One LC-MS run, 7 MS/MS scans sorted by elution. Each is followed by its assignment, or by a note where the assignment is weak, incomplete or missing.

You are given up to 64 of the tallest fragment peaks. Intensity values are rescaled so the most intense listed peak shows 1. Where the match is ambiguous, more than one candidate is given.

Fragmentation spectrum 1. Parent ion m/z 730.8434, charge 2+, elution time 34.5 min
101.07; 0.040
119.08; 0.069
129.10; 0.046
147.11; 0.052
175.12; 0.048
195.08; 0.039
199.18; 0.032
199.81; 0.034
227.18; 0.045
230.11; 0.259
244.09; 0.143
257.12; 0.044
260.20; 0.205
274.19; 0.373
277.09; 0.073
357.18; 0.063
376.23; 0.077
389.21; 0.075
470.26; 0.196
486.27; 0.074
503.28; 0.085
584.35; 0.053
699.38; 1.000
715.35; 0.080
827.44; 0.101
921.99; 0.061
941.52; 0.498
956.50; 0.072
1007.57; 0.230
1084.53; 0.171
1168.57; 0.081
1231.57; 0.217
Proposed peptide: TQM[Oxidation]EQQPNVDVR [secure, 99%]
Formula: C58H97N19O23S | Intensity explained: 52% | Cleavages seen: 7 of 11 | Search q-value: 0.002 | Precursor neutral mass: 1459.672 Da | Order not fixed by the main ion series: T1-Q2, E4-Q5, P7-V9
Assignments: 101.07 = immonium Q, 175.12 = y1, 230.11 = b2, 257.12 = internal-QQ, 274.19 = y2, 277.09 = internal-M[Oxidation]E, 389.21 = y3, 699.38 = y6, 827.44 = y7, 1084.53 = y9, 1231.57 = y10

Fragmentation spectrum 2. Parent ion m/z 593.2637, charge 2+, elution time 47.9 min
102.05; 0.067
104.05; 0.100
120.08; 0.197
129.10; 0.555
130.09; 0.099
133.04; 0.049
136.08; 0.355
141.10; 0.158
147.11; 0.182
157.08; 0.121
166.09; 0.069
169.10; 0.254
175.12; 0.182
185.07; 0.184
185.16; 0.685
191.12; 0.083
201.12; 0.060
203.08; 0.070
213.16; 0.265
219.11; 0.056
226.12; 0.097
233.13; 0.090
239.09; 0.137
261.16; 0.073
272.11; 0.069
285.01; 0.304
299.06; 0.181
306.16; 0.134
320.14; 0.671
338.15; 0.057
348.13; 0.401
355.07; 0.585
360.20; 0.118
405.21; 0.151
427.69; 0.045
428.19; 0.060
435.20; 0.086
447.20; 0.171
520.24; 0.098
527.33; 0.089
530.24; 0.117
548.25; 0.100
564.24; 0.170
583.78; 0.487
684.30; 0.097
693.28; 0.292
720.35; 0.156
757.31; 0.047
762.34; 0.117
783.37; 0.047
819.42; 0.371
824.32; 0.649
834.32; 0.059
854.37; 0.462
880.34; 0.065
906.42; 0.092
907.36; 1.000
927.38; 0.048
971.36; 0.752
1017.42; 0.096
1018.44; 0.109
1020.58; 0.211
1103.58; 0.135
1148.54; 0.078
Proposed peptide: LVM[Oxidation]MEEEMR at M+2 [secure, 99%]
Formula: C47H82N12O17S3 | Intensity explained: 34% | Cleavages seen: 7 of 8 | Precursor neutral mass: 1184.513 Da (M+2 peak) | Order not fixed by the main ion series: L1-V2
Assignments: 102.05 = immonium E, 104.05 = immonium M, 175.12 = y1, 185.16 = a2, 213.16 = b2, 306.16 = y2, 360.20 = b3, 435.20 = y3, 564.24 = y4, 693.28 = y5, 824.32 = y6, 907.36 = y7-CH4SO, 971.36 = y7

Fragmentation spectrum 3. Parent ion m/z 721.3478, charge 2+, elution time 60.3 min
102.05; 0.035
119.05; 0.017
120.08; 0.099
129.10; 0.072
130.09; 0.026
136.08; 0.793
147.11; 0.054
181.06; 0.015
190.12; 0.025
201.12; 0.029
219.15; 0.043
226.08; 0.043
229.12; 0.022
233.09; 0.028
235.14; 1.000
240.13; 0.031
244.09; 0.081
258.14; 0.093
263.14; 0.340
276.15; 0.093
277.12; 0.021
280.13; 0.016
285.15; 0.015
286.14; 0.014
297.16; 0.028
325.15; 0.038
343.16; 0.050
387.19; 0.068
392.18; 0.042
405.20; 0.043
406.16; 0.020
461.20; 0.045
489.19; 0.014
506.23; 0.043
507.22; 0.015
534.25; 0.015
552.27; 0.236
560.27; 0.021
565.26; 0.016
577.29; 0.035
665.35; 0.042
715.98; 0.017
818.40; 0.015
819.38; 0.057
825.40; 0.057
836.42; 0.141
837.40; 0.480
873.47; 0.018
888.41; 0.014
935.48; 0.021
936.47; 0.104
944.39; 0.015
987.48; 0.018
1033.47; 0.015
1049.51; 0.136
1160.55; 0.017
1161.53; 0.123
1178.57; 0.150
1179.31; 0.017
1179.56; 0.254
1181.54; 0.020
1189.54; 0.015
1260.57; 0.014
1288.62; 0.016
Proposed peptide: YVENVN[Deamidated]GIFEEK [favoured, 70%]; or YVENVNGIFEEK at M+1 [outside chance, 15%]
A deamidated peptide is hard to tell from a heavier isotope of the unmodified one.
Precursor neutral mass: 1440.681 Da
Assignments for the leading candidate: 102.05 = immonium E, 120.08 = immonium F, 129.10 = y1-H2O, 130.09 = y1-NH3, 136.08 = immonium Y, 147.11 = y1, 201.12 = internal-VE-CO, 226.08 = internal-EN-H2O, 229.12 = internal-VE, 235.14 = a2, 244.09 = internal-EN, 258.14 = y2-H2O, 263.14 = b2, 276.15 = y2, 277.12 = internal-FE, 286.14 = internal-N[Deamidated]GI, 325.15 = internal-VEN-H2O, 343.16 = internal-VEN, 387.19 = y3-H2O, 392.18 = b3, 405.20 = y3, 406.16 = internal-FEE, 489.19 = b4-NH3, 506.23 = b4, 534.25 = y4-H2O, 552.27 = y4, 665.35 = y5, 819.38 = y7-H2O, 837.40 = y7, 936.47 = y8, 1033.47 = y9-NH3, 1161.53 = y10-H2O, 1179.56 = y10

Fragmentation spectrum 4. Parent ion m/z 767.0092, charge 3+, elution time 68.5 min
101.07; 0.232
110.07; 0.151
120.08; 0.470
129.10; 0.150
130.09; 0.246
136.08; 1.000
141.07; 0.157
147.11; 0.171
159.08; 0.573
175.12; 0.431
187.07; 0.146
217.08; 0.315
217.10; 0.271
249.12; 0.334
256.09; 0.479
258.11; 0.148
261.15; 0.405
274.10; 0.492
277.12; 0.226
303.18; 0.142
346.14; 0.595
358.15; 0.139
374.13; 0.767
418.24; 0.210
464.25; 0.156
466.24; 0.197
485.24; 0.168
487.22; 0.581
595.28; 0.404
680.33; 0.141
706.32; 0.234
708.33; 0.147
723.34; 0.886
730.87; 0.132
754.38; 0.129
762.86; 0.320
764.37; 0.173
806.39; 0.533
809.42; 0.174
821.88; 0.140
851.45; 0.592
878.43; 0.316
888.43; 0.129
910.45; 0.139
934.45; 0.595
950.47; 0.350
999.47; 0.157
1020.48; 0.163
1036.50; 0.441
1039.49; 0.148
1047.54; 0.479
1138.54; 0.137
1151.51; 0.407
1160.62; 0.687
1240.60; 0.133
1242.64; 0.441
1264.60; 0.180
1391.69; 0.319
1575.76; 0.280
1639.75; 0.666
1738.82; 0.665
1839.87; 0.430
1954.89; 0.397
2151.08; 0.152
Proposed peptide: EFTDQEFYTTSNLQEYQR [probable, 90%]
Formula: C101H143N25O37 | Intensity explained: 25% | Cleavages seen: 8 of 17 | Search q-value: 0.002 | Precursor neutral mass: 2298.006 Da | Order not fixed by the main ion series: E1-F2, T3-T9, T10-S11, N12-L13
Assignments: 101.07 = immonium Q, 120.08 = immonium F, 136.08 = immonium Y, 175.12 = y1, 249.12 = a2, 277.12 = b2, 303.18 = y2, 466.24 = y3, 485.24 = internal-NLQE, 595.28 = y4, 706.32 = y5-NH3, 723.34 = y5, 950.47 = y7, 1020.48 = y8-NH3, 1138.54 = y9

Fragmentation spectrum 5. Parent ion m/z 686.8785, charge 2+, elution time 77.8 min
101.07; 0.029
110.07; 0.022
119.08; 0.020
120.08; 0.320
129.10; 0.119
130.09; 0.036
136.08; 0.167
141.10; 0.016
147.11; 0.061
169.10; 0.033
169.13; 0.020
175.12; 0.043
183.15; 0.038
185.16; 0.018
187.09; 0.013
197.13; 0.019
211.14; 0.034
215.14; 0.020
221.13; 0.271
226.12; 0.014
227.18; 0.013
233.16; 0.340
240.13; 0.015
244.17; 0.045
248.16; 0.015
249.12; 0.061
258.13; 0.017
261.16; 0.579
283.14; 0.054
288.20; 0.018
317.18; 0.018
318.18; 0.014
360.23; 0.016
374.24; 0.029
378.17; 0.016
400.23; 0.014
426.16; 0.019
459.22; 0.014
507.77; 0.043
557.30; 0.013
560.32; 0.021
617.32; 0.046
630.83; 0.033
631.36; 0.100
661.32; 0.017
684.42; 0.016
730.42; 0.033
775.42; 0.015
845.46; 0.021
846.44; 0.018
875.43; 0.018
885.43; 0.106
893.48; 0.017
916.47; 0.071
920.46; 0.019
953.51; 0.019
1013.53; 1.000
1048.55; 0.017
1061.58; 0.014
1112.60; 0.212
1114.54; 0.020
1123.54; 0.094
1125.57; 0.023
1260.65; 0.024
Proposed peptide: IFVPAIDLYATK and a sodium ion in place of a proton (+21.982 Da), position not fixed by the fragments [uncertain, 40%]
Precursor neutral mass: 1371.742 Da
Assignments: 120.08 = immonium F, 129.10 = y1-H2O, 130.09 = y1-NH3, 136.08 = immonium Y, 141.10 = internal-PA-CO, 147.11 = y1, 169.10 = internal-PA, 169.13 = internal-VP-CO, 197.13 = internal-VP, 233.16 = a2, 248.16 = y2, 261.16 = b2, 360.23 = b3, 916.47 = y8, 1013.53 = y9, 1112.60 = y10

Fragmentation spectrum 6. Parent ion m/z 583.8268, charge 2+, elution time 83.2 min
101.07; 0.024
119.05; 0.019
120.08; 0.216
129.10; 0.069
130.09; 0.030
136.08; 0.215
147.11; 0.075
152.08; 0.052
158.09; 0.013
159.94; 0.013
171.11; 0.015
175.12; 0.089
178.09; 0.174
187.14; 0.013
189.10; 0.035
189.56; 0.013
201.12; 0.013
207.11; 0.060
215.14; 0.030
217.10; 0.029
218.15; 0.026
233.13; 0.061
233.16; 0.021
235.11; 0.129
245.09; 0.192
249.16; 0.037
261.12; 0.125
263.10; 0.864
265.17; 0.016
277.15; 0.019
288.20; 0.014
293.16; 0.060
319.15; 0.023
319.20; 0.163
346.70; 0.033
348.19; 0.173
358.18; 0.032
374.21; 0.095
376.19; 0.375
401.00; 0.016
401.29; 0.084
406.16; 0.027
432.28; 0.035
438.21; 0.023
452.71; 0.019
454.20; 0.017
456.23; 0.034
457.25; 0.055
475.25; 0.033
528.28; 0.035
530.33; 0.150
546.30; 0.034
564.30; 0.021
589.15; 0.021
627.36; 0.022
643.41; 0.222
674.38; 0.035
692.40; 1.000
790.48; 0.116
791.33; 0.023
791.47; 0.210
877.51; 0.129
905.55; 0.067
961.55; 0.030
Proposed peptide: [Acetyl]-YGLVPYLTAK [probable, 85%]
Formula: C57H87N11O15 | Intensity explained: 71% | Cleavages seen: 7 of 9 | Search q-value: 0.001 | Precursor neutral mass: 1165.639 Da | Order not fixed by the main ion series: Y1-G2, P5-Y6
Assignments: 129.10 = y1-H2O, 130.09 = y1-NH3, 136.08 = immonium Y, 147.11 = y1, 171.11 = internal-GL, 178.09 = a1, 187.14 = internal-LT-CO, 201.12 = y2-NH3, 215.14 = internal-LT, 218.15 = y2, 233.13 = internal-PY-CO, 235.11 = a2, 245.09 = b2-H2O, 249.16 = internal-YL-CO, 261.12 = internal-PY, 263.10 = b2, 277.15 = internal-YL, 319.20 = y3, 346.70 = y6^2, 348.19 = a3, 358.18 = b3-H2O, 374.21 = internal-PYL, 376.19 = b3, 432.28 = y4, 457.25 = b4-H2O, 475.25 = b4, 546.30 = internal-PYLTA, 674.38 = y6-H2O, 692.40 = y6, 791.47 = y7

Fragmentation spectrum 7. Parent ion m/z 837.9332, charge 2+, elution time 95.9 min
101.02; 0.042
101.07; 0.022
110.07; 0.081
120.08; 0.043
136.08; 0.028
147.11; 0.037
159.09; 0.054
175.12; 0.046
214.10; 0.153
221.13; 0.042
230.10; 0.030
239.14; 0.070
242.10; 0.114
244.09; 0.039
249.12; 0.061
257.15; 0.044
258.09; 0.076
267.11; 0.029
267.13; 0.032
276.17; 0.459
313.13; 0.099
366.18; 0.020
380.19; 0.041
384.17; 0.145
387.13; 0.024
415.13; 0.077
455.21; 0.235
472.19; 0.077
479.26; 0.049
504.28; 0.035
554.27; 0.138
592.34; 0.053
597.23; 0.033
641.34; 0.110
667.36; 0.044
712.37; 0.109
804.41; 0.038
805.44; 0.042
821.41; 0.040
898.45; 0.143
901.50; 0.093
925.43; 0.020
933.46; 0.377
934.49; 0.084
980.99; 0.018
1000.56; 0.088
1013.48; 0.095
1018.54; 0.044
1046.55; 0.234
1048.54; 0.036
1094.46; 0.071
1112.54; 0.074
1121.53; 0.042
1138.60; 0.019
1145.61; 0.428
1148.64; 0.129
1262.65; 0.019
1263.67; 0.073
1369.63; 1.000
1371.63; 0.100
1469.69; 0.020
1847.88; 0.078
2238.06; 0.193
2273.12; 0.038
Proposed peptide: [Acetyl]-ELQDFVDEANIVLK [uncertain, 40%]
Precursor neutral mass: 1673.852 Da
Assignments: 101.07 = immonium Q, 120.08 = immonium F, 147.11 = y1, 257.15 = a2, 267.13 = b2-H2O, 901.50 = y8, 1000.56 = y9, 1262.65 = y11

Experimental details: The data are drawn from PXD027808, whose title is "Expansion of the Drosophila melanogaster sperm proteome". Sample organism: Drosophila melanogaster. Sample details: strain: w1118; material: sperm from seminal vesicles; time: 7 days old; medium: cornmeal medium. Protease for the digest: trypsin. Analysis was carried out on Q Exactive.